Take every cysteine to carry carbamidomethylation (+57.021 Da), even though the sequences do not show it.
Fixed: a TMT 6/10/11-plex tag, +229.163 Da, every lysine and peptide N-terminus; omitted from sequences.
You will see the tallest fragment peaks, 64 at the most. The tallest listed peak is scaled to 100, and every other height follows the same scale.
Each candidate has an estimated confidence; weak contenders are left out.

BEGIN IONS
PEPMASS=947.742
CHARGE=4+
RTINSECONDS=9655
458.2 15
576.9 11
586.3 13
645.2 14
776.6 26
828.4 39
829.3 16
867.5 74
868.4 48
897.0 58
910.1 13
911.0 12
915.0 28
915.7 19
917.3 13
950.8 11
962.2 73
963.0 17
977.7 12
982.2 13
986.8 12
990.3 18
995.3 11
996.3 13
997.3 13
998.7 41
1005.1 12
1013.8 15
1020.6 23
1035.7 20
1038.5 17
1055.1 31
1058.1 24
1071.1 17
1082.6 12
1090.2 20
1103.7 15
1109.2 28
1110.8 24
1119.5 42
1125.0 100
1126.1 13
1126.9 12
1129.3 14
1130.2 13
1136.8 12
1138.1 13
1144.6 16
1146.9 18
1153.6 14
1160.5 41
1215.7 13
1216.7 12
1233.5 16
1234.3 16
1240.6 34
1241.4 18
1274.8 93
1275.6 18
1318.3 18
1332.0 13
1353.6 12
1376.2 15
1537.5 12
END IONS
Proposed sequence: TAGPQGSPLSDPDVQITGNNIMLVASQPALQGPER, highly likely, 90%
Chemical formula: C159[13C]4H268N45[15N]O55S; Share of listed intensity explained: 46%; Protein match: Basement membrane-specific heparan sulfate proteoglycan core protein (HSPG2, P98160); Taxon: Homo sapiens; Measured neutral mass: 3786.939 Da; Termini: one end was not made by the enzyme; Order not shown by the fragments: T1-S7, P8-L9, P12-V14, T17-N20, M22-V24, S26-Q27, P28-L30, G32-R35
Ions assigned:
mz,ion
458.2,y4
586.3,y5
867.5,y8
1082.6,y10
1153.6,y11
998.7,y19++
1055.1,y20++
1119.5,y21++
1274.8,y24++
1332.0,y25++
1376.2,y26++
828.4,b7
1038.5,b9
1240.6,b11
897.0,b16++
1090.2,b20++
1146.9,b21++
1318.3,b24++
1353.6,b25++
1020.6,b9-H2O
829.3,b7 isotope
868.4,y8 isotope
1241.4,b11 isotope

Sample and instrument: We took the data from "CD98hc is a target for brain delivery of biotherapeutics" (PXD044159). Taxonomy: Homo sapiens. Enzyme: trypsin. Instrument: Orbitrap Fusion, CID. Low-resolution MS/MS; allow 0.5 m/z on fragment masses.